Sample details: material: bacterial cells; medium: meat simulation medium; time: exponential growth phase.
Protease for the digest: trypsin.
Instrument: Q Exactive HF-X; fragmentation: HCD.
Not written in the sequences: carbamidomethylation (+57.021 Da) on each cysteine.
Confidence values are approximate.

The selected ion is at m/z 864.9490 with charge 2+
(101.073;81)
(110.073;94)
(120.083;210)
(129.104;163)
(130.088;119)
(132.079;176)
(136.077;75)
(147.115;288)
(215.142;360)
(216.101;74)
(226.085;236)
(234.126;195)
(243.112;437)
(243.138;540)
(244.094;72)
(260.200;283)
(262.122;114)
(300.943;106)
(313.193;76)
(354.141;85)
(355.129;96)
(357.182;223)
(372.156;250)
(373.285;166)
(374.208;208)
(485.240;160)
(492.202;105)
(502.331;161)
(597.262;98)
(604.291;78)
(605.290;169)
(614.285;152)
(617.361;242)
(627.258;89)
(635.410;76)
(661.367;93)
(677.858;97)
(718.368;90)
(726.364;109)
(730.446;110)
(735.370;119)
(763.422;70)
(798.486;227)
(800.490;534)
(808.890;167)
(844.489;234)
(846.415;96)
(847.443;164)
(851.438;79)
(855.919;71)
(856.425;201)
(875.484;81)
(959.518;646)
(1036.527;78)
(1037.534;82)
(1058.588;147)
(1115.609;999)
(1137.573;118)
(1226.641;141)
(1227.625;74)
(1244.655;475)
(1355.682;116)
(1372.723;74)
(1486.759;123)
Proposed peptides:
  IENQEGVDNIDEILK - 0.99
Theoretical neutral mass: 1727.8578 Da | Explained intensity: 64% | Bond coverage: 13 of 14 | Neutral mass: 1727.883 Da | Residues whose order the peaks leave open: I1-E2
Fragment ions: y1 = 147.115, y2 = 260.200, y3 = 373.285, y4 = 502.331, y5 = 617.361, y6 = 730.446, y7 = 844.489, y8 = 959.518, y9 = 1058.588, y10 = 1115.609, y11 = 1244.655, y12 = 1372.723, y13 = 1486.759, b2 = 243.138, b3 = 357.182, b4 = 485.240, b5 = 614.285, y1-18 = 129.104, y1-17 = 130.088, y11-18 = 1226.641, y11-17 = 1227.625, y12-17 = 1355.682, y12-18^2 = 677.858, y13-17^2 = 735.370, b5-17 = 597.262, a2 = 215.142, internal EN-28 = 216.101, internal EN-18 = 226.085, internal NQ = 243.112, internal EN = 244.094, internal ENQ = 372.156, immonium Q = 101.073